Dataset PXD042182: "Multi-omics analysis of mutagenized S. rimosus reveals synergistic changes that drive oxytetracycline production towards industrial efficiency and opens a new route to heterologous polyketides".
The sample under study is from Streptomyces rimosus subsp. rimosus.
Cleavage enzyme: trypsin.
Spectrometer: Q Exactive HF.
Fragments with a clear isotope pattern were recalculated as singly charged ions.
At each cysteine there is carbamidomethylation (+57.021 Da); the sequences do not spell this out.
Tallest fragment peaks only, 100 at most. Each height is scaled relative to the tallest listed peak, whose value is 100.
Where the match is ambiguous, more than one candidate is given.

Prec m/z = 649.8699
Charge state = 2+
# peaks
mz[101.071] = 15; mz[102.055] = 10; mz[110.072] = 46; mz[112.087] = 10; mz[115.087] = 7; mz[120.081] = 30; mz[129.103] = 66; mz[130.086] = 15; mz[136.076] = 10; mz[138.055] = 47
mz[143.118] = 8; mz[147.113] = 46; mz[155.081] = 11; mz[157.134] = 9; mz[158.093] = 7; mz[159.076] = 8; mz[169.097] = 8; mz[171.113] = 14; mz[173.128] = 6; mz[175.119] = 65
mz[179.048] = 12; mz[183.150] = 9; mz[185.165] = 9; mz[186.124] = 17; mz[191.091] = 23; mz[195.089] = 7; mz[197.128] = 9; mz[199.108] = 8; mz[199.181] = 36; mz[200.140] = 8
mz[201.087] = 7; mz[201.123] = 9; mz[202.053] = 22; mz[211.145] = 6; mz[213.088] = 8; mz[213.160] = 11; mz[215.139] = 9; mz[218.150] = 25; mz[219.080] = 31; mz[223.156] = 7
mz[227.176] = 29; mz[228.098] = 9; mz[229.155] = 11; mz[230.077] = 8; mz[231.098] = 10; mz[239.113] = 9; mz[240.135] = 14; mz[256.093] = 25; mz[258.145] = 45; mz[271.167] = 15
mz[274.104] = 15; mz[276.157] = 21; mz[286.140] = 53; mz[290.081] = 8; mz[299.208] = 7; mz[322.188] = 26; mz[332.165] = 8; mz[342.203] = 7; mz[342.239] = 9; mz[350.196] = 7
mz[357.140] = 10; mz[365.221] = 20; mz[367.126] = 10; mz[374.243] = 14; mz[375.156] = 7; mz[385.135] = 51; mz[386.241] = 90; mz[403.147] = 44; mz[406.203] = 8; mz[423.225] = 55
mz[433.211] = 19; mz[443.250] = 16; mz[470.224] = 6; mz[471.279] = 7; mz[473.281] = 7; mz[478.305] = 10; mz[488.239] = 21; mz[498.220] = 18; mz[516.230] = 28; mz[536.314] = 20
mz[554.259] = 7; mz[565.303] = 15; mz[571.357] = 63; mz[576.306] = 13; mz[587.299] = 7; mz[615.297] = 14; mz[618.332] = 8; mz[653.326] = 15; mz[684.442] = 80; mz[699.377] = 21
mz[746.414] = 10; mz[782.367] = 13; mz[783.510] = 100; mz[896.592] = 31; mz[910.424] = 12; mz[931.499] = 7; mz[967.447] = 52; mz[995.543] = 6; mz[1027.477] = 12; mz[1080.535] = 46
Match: N[Deamidated]GTEIVIGKPAAK, probability 0.99
Mods: deamidation on N1
Elemental formula: C57H99N15O19
Theoretical neutral mass: 1297.7242 Da
Bond coverage: 8 of 12
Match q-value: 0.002
From protein: Thioredoxin-like fold domain-containing protein (SRIMR7_30705, A0ABY3Z8A5)
Residues: 81-93
Observed mass: 1297.725 Da
Fragment matches:
- y1, 147.113
- y2, 218.150
- y4, 386.241
- y6, 571.357
- y7, 684.442
- y8, 783.510
- y9, 896.592
- b3, 274.104
- b4, 403.147
- b5, 516.230
- b6, 615.297
- y1-H2O, 129.103
- y1-NH3, 130.086
- y2-H2O, 200.140
- y2-NH3, 201.123
- b3-H2O, 256.093
- b4-H2O, 385.135
- b5-H2O, 498.220
- a5, 488.239
- int. PAA, 240.135
- int. IGK, 299.208
- int. EIV, 342.203
- int. TEIV, 443.250
- imm. E, 102.055